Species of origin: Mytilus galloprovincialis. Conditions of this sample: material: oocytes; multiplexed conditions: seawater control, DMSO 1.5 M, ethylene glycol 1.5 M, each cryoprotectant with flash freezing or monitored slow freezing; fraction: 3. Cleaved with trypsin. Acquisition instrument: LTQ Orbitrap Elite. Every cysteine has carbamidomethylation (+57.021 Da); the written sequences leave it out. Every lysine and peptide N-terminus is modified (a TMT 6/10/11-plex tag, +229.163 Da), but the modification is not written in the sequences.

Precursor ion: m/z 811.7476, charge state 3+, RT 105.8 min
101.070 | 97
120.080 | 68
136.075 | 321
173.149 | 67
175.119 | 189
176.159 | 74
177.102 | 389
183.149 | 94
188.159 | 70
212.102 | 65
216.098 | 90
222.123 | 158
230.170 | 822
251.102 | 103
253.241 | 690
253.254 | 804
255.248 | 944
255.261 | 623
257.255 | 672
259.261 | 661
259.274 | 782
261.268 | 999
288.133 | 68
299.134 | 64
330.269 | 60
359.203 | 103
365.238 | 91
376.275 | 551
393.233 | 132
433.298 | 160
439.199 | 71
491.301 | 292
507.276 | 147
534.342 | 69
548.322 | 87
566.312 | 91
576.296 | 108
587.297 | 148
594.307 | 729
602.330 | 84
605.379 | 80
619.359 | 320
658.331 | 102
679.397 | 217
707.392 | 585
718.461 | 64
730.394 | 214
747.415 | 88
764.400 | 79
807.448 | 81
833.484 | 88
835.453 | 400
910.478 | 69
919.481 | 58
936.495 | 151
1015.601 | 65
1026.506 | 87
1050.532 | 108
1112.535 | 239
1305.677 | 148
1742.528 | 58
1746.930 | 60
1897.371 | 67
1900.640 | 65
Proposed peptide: YNSIQTNTGLSDYQQDK (very strong, 99%)
Chemical formula: C99[13C]8H167N25[15N]2O37 | Monoisotopic mass: 2432.2225 Da | Bond coverage: 13 of 16 | Stretches of unproven order: T8-L10, S11-D12
Explained peaks:
ion	m/z
y1 +K	376.275
y2 +D	491.301
y3 +Q	619.359
y4 +Q	747.415
y5 +Y	910.478
y7 +SD	1112.535
b1 +Y	393.233
b2 +N	507.276
b3 +S	594.307
b4 +I	707.392
b5 +Q	835.453
b6 +T	936.495
b7 +N	1050.532
y3-NH3	602.330
y4-NH3	730.394
b3-H2O	576.296
b6-NH3	919.481
a1	365.238
a3	566.312
a4	679.397
a5	807.448
Imm-Q	101.070
Imm-Y	136.075
tag ion	230.170